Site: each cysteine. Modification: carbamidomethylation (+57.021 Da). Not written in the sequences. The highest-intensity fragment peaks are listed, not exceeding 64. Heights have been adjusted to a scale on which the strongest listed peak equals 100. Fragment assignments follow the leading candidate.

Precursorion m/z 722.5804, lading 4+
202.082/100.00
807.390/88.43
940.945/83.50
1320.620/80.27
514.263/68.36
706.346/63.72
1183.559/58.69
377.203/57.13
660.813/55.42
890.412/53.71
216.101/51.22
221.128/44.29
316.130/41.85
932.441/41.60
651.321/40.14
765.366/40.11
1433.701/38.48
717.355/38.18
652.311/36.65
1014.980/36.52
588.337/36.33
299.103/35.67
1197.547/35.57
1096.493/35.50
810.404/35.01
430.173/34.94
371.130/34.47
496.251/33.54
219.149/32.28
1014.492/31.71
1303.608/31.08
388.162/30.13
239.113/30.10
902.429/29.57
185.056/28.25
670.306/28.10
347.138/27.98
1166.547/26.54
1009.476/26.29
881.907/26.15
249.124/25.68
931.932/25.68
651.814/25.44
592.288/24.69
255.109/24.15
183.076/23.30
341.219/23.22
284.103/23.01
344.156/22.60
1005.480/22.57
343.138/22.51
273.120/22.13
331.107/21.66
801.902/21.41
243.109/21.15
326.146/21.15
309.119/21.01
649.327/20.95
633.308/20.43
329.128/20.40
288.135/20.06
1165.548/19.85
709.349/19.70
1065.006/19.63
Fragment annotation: 377.203 (y3 +TEK), 514.263 (y4 +H), 651.321 (y5 +H), 765.366 (y6 +N), 902.429 (y7 +H), 1183.559 (y10 +E(-h2o)GL), 592.288 (y10(2+)), 1320.620 (y11 +H), 660.813 (y11(2+)), 1433.701 (y12 +L), 717.355 (y12(2+)), 810.404 (y14(2+) +SV), 940.945 (y16(2+) +TC), 1065.006 (y18(2+) +TF), 202.082 (b2 +SN), 388.162 (b3 +W), 496.251 (y4-18), 249.124 (y4-17(2+)), 633.308 (y5-18), 1165.548 (y10-18), 651.814 (y11-18(2+)), 881.907 (y15-17(2+)), 931.932 (y16-18(2+)), 932.441 (y16-17(2+)), 1005.480 (y17-18(2+)), 185.056 (b2-17), 239.113 (HT internal), 243.109 (AGN internal), 255.109 (GNT-18 internal), 273.120 (GNT internal), 288.135 (WE-28 internal), 316.130 (WE internal), 329.128 (CSV-18 internal), 344.156 (AGNT internal), 347.138 (CSV internal), 430.173 (NWE internal), 652.311 (y11-18(2+)+i), 1166.547 (y10-18+i)
Ranked matches:
* SNWEAGNTFTCSVLHE(-h2o)GLHNHHTEK (confidence 85%)
Mods: dehydration on E16
Theoretical neutral mass: 2886.2892 Da
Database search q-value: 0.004

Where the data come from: Cleaved with trypsin. The mass spectrometer used was Q Exactive, with HCD as the fragmentation method.